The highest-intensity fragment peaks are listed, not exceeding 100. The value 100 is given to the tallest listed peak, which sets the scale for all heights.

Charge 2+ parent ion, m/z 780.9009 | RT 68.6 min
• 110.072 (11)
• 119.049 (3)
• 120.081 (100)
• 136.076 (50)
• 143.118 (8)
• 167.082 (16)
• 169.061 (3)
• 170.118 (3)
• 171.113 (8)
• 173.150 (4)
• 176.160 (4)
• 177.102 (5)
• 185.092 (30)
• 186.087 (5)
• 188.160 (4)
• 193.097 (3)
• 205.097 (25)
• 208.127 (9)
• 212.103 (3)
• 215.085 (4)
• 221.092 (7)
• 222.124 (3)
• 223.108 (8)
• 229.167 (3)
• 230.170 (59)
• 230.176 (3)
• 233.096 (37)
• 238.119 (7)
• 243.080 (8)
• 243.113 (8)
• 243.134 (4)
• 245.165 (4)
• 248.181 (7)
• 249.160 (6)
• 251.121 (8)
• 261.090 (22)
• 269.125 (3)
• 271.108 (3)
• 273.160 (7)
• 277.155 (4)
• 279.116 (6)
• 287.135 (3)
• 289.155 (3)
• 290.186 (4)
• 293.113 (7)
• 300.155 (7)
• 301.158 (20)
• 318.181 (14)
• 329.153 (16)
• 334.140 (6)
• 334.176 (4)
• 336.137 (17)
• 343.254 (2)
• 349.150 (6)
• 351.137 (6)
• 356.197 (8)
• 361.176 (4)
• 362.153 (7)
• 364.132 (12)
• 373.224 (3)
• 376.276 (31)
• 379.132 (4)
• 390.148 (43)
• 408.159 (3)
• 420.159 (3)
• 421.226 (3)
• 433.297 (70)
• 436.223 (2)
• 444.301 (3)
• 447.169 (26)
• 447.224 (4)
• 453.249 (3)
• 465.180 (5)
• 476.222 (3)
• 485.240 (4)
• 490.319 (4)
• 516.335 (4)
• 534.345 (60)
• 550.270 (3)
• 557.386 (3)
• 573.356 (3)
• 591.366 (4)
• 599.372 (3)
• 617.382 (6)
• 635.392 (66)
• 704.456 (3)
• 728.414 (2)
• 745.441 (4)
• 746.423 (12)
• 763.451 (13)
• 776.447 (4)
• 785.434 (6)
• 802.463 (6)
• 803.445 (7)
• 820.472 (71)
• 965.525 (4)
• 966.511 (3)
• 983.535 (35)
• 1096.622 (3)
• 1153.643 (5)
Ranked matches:
1. EMFGLYGQTTGK[TMT6plex] [very strong]
Chemical formula: C67[13C]4H110N15[15N]O21S
Error: +1.0 ppm
Backbone bonds with an ion: 10 of 11
Protein match: Small COPII coat GTPase SAR1B (SAR1B, Q9Y6B6)
Residues: 149-160
Taxon: Homo sapiens
Observed mass: 1559.787 Da
Order not fixed by the main ion series: E1-M2
Assigned peaks: 376.276 = y1 +K[TMT6plex] | 433.297 = y2 +G | 534.345 = y3 +T | 635.392 = y4 +T | 763.451 = y5 +Q | 820.472 = y6 +G | 983.535 = y7 +Y | 1096.622 = y8 +L | 1153.643 = y9 +G | 261.090 = b2 +EM | 408.159 = b3 +F | 465.180 = b4 +G | 516.335 = y3-H2O | 617.382 = y4-H2O | 745.441 = y5-H2O | 746.423 = y5-NH3 | 802.463 = y6-H2O | 803.445 = y6-NH3 | 965.525 = y7-H2O | 966.511 = y7-NH3 | 243.080 = b2-H2O | 390.148 = b3-H2O | 447.169 = b4-H2O | 233.096 = a2 | 143.118 = int. GL-CO | 171.113 = int. GL | 177.102 = int. FG-CO | 186.087 = int. GQ | 193.097 = int. YG-CO | 205.097 = int. FG | 221.092 = int. YG | 249.160 = int. LY-CO | 251.121 = int. MF-CO | 269.125 = int. GQT-H2O | 277.155 = int. LY | 279.116 = int. MF | 287.135 = int. GQT | 318.181 = int. FGL | 334.176 = int. GLY | 336.137 = int. MFG | 349.150 = int. YGQ | 120.081 = imm. F | 136.076 = imm. Y | 230.170 = whole tag

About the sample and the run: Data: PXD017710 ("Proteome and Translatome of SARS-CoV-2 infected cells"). The biological material was derived from Homo sapiens. Conditions of this sample: run type: fraction series; material: cells; fraction: 8. The sample was digested using trypsin. Mass spectrometer Q Exactive HF, fragmentation HCD.